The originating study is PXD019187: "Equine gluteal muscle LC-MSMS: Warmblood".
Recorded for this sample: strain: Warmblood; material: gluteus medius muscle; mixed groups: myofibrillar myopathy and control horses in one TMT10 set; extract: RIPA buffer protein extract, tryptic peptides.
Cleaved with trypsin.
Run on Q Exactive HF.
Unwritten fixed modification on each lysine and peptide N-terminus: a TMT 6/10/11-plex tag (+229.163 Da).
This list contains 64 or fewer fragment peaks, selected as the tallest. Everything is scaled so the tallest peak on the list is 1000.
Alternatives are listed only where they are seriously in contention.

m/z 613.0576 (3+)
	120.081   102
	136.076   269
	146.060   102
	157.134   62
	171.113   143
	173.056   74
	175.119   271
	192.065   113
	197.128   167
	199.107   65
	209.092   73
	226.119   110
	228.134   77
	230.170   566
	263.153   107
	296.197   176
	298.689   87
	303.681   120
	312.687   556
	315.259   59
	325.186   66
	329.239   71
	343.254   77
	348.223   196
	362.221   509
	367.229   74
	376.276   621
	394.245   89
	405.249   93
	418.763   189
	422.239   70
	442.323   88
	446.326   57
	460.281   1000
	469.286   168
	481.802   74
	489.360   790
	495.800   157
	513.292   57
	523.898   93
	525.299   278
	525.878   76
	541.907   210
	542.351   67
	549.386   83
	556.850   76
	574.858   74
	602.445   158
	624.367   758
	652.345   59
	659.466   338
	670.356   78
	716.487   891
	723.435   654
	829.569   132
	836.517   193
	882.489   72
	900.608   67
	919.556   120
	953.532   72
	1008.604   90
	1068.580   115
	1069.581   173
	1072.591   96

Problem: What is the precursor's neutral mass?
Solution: Multiplying (m/z − 1.00728) by 3 gives a neutral mass of 1836.151 Da.

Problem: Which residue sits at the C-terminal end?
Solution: Lysine, written K.

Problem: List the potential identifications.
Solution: HGTVVLTALGGILK
Estimated probability: 0.99

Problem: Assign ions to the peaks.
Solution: 171.113 is LG internal, 228.134 is LGG internal, 230.170 is cleaved tag, 263.153 is b(3)++, 303.681 is b(4)-H2O++, 312.687 is b(4)++, 362.221 is b(5)++, 367.229 is b(1)+, 376.276 is y(1)+, 418.763 is b(6)++, 460.281 is b(7)-H2O++, 469.286 is b(7)++, 489.360 is y(2)+, 495.800 is b(8)-H2O++, 525.299 is b(3)+, 602.445 is y(3)+, 624.367 is b(4)+, 659.466 is y(4)+, 716.487 is y(5)+, 723.435 is b(5)+, 829.569 is y(6)+, 836.517 is b(6)+, 900.608 is y(7)+, 919.556 is b(7)-H2O+, 1008.604 is b(8)+

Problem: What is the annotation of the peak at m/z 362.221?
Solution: The peak at m/z 362.221 comes from b(5)++, that is, the first 5 residues (HGTVV), charge 2+.

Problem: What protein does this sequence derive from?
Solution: Myoglobin (MB, P68082), residues 65 to 78.